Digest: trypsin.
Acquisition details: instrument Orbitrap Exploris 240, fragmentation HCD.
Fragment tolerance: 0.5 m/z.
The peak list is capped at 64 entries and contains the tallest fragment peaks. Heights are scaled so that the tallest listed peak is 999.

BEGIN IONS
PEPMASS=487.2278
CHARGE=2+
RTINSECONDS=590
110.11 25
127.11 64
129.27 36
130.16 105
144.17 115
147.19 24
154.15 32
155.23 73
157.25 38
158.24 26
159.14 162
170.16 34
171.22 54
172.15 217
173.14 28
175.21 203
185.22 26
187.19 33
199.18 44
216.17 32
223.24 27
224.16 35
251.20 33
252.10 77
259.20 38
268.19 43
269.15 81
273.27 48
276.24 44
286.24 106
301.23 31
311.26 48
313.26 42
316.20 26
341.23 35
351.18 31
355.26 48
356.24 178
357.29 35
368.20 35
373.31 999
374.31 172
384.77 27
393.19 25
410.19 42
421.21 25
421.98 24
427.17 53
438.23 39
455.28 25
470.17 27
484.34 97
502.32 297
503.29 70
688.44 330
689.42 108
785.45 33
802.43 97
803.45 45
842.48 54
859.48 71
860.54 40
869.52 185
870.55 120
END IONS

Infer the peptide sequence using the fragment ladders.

A precursor at m/z 487.2278 with charge 2+ means a neutral mass of 972.441 Da.

y ladder from the C-terminus, baseline water + proton = 19.018:
y1 175.21: +156.19 = R
y2 276.24: +101.03 = T
y3 373.31: +97.07 = P
y4 502.32: +129.01 = E
y5 688.44: +186.12 = W
y6 802.43: +113.99 = N
y7 859.48: +57.05 = G
Final y -> MH+: 113.97 = N

b-ion ladder, read starting at the N-terminus, from a single proton (1.007):
b2 172.15: +171.14 = possibly G + N (order not shown)
b3 286.24: +114.09 = N

The peptide matched here is NGNWEPTR; its mass is calculated as 972.441 Da.

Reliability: 99%
Annotated peaks: a2 at 144.17 | b2-H2O at 154.15 | y1-H2O at 157.25 | imm W at 159.14 | b2 at 172.15 | y1 at 175.21 | y2-NH3 at 259.20 | b3-H2O at 268.19 | b3-NH3 at 269.15 | y2 at 276.24 | b3 at 286.24 | y3-H2O at 355.26 | y3-NH3 at 356.24 | y3-NH3 iso1 at 357.29 | y3 at 373.31 | y3 iso1 at 374.31 | b4-NH3 at 455.28 | y4-H2O at 484.34 | y4 at 502.32 | y4 iso1 at 503.29 | y5 at 688.44 | y5 iso1 at 689.42 | y6-NH3 at 785.45 | y6 at 802.43 | y6 iso1 at 803.45 | y7-NH3 at 842.48 | y7 at 859.48 | y7 iso1 at 860.54